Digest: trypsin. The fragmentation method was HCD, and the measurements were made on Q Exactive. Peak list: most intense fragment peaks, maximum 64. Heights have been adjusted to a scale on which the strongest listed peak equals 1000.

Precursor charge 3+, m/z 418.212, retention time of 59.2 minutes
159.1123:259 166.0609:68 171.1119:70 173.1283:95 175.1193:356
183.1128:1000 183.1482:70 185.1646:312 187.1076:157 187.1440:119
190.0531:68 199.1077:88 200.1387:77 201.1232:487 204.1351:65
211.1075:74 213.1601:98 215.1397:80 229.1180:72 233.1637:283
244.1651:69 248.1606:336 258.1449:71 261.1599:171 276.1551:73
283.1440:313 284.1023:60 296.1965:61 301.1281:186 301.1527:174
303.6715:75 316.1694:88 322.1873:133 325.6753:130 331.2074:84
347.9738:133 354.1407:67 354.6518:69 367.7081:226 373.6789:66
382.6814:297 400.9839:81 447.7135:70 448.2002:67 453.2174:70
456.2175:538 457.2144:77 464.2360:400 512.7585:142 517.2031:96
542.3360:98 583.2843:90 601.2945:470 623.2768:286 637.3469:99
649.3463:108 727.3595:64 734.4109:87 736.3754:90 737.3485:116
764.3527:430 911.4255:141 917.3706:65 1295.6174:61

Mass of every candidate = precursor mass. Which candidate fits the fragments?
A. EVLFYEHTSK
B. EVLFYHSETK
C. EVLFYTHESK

Best fit: B
Series b and y, matched ions: 8 for A, 10 for B and 8 for C.

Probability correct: 99%
Peak labels: a2 at 201.1232, b2-H2O at 211.1075, b2 at 229.1180, y2 at 248.1606, y5++ at 301.1527, int. HSE at 354.1407, y6-H2O++ at 373.6789, y6++ at 382.6814, int. FYH at 448.2002, y7++ at 456.2175, y4 at 464.2360, y8++ at 512.7585, int. YHSE at 517.2031, y5-H2O at 583.2843, y5 at 601.2945, y6 at 764.3527, y7 at 911.4255